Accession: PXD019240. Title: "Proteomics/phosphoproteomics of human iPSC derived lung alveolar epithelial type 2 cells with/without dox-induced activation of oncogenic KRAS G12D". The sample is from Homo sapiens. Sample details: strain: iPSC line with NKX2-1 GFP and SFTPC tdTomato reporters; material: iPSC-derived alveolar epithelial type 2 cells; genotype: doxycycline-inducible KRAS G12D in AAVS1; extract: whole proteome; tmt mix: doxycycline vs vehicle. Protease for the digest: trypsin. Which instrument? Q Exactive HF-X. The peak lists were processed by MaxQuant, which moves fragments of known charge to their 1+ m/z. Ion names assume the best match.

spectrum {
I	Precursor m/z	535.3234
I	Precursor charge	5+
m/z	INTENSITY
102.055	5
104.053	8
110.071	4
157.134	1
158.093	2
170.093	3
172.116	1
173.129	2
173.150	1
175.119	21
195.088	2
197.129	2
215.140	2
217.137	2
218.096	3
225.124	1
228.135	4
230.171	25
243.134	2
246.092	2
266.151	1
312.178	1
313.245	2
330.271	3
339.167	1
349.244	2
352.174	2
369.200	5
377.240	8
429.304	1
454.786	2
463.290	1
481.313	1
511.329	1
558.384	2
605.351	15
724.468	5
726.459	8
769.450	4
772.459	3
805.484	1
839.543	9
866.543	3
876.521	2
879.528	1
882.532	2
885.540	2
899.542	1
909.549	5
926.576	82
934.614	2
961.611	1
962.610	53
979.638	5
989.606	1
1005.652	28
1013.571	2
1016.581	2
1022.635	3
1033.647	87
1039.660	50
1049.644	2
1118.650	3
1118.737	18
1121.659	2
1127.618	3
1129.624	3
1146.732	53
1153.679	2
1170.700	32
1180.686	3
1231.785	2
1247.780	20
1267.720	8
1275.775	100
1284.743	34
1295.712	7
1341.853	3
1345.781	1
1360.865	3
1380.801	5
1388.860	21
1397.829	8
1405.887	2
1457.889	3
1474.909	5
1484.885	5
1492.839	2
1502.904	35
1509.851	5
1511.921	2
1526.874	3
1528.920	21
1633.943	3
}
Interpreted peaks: 175.119 is y1+; 312.178 is y2+; 369.200 is y3+; 726.459 is y4+; 839.543 is y5+; 926.576 is y6+; 1039.660 is y7+; 1170.700 is y8+; 1284.743 is y9+; 1397.829 is y10+; 1526.874 is y11+; 377.240 is b1+; 605.351 is b3+; 962.610 is b4+; 1033.647 is b5+; 1146.732 is b6+; 1275.775 is b7+; 1388.860 is b8+; 1502.904 is b9+; 1633.943 is b10+; 158.093 is y1-NH3+; 352.174 is y3-NH3+; 909.549 is y6-NH3+; 454.786 is y6-H2O++; 1022.635 is y7-NH3+; 511.329 is y7-H2O++; 1153.679 is y8-NH3+; 1267.720 is y9-NH3+; 1380.801 is y10-NH3+; 1509.851 is y11-NH3+; 1484.885 is b9-H2O+; 349.244 is a1+; 934.614 is a4+; 1005.652 is a5+; 1118.737 is a6+; 1247.780 is a7+; 1360.865 is a8+; 1474.909 is a9+; 195.088 is int. GH; 215.140 is int. LE-CO; 218.096 is int. NM-CO; 225.124 is int. LE-H2O; 228.135 is int. LN; 243.134 is int. LE; 246.092 is int. NM; 429.304 is int. K(+229.16)A; 558.384 is int. SLK(+229.16); 102.055 is imm E; 104.053 is imm M; 110.071 is imm H; 230.171 is cleaved tag
ID: (+229.16)-FLDK(+229.16)ALELNMLSLK(+229.16)GHR - 0.99
Elemental formula: C113[13C]12H209N28[15N]3O30S; Share of listed intensity explained: 87%; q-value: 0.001; From protein: Phosphoserine aminotransferase (PSAT1, Q9Y617); Residues: 320-336; Taxon: Homo sapiens; Observed mass: 2671.581 Da; Order not shown by the fragments: L2-D3